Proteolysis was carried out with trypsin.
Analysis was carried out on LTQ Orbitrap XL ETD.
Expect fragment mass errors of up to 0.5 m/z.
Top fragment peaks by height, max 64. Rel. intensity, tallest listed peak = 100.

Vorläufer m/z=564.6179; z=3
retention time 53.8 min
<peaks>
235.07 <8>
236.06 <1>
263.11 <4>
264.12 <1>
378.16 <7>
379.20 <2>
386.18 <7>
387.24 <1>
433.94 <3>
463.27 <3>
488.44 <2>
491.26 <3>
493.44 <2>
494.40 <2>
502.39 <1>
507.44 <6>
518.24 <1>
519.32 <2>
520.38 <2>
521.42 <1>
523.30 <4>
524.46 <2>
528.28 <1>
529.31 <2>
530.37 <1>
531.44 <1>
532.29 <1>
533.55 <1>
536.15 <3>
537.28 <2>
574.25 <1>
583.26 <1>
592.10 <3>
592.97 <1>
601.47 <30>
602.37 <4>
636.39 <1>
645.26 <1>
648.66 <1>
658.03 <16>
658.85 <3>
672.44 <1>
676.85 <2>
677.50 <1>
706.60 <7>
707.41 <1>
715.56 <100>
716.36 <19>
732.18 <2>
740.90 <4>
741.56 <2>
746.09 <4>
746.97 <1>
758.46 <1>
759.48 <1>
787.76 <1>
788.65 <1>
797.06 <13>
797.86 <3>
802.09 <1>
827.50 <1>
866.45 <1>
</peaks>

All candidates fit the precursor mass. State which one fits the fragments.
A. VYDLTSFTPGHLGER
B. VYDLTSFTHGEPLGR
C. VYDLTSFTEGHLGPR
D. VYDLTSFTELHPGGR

Option D.

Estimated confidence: 99%
Labelled peaks: y13²⁺ (715.56), y11²⁺ (601.47), y12²⁺ (658.03), y14²⁺ (797.06), a2 (235.07), y4 (386.18), b3 (378.16), y9²⁺ (507.44), b2 (263.11), y5 (523.30), y8²⁺ (433.94), b4 (491.26), a4 (463.27), b3+i (379.20), y4+i (387.24)